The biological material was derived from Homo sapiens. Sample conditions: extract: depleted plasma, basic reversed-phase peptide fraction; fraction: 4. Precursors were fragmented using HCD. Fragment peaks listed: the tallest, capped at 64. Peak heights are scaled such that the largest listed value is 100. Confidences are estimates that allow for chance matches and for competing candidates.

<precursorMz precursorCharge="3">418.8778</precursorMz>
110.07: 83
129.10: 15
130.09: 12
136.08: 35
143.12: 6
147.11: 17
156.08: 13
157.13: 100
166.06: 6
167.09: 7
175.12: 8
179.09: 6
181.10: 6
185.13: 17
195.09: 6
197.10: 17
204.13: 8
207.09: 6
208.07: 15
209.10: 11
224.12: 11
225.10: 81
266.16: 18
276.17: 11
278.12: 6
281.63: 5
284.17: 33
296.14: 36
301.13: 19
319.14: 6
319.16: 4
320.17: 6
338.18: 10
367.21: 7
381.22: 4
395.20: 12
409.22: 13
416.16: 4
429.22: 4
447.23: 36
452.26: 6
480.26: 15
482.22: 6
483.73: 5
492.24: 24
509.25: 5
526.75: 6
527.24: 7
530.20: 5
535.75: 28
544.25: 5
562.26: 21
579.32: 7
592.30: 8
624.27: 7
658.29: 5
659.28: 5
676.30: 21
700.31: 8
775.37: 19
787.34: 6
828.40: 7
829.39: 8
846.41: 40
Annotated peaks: 110.07 [immonium H], 129.10 [y1-H2O], 130.09 [y1-NH3], 136.08 [immonium Y], 147.11 [y1], 157.13 [a2], 185.13 [b2], 197.10 [SH-CO internal], 207.09 [SH-H2O internal], 209.10 [HA internal], 224.12 [y3^2], 225.10 [SH internal], 266.16 [y2-H2O], 278.12 [SHA-H2O internal], 281.63 [y4^2], 284.17 [y2], 296.14 [SHA internal], 301.13 [YH internal], 338.18 [b7-H2O^2], 381.22 [a4], 395.20 [SHAV internal], 409.22 [b4], 416.16 [N[+0.9840]YH internal], 429.22 [y3-H2O], 447.23 [y3], 452.26 [a5], 480.26 [b5], 483.73 [y8-NH3^2], 492.24 [y8^2], 526.75 [y9-H2O^2], 527.24 [y9-NH3^2], 530.20 [NN[+0.9840]YH internal], 535.75 [y9^2], 544.25 [y4-H2O], 562.26 [y4], 579.32 [b6], 592.30 [y10^2], 659.28 [y5-NH3], 676.30 [y5], 775.37 [y6], 829.39 [y7-NH3], 846.41 [y7]
Putative peptide: ALSHAVNN[+0.9840]YHK (confidence 99%)
PTMs: deamidation on N8
Elemental formula: C55H83N17O17
Species: Homo sapiens
Observed mass: 1253.612 Da
Stretches of unproven order: none